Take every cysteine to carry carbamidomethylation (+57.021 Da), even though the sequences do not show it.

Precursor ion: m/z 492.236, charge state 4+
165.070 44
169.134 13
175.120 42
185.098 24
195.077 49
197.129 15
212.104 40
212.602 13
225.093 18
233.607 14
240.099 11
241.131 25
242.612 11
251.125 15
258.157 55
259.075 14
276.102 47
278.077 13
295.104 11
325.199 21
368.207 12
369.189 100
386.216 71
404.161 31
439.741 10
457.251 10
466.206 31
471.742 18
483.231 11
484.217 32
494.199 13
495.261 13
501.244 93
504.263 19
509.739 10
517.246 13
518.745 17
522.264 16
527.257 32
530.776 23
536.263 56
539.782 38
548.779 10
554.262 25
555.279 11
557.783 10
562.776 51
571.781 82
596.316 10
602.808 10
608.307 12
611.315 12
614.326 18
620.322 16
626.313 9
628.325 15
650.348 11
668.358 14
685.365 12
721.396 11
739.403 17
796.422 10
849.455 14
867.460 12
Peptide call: no confident match
Precursor neutral mass: 1964.915 Da

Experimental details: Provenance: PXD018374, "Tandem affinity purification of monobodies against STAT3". Species: Homo sapiens. Acquisition instrument: Q Exactive.